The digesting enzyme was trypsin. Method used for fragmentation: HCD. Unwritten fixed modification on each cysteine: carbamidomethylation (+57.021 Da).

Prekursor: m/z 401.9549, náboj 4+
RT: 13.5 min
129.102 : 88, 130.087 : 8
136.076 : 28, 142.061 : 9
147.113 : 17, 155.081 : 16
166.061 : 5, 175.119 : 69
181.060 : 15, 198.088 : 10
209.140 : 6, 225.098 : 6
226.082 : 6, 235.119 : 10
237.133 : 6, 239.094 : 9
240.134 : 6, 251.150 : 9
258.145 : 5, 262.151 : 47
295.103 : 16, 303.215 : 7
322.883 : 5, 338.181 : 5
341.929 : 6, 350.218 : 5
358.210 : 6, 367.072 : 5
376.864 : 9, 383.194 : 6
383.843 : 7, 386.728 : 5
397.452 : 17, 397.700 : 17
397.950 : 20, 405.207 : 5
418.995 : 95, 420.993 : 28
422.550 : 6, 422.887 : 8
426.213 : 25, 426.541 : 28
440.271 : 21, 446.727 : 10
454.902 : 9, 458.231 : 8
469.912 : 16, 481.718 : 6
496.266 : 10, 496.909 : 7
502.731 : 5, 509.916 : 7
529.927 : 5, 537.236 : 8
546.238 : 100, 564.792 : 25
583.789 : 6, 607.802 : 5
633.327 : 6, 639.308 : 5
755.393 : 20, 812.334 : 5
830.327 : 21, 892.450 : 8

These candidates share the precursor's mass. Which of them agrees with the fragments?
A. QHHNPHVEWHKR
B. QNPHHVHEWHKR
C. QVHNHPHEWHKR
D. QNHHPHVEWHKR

B (QNPHHVHEWHKR). Matched fragment ions of the b and y series: 5 for A, 12 for B, 6 for C and 6 for D.

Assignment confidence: confident, 99%
Fragment assignments:
175.119 y1+
303.215 y2+
440.271 y3+
755.393 y5+
892.450 y6+
446.727 y6++
496.266 y7++
564.792 y8++
376.864 y8+++
633.327 y9++
422.550 y9+++
454.902 y10+++
225.098 b2-H2O+
226.082 b2-NH3+
481.718 b8-NH3++
397.452 prec-H2O++++
397.700 prec-NH3++++
397.950 prec-NH3++++ isotope
422.887 y9+++ isotope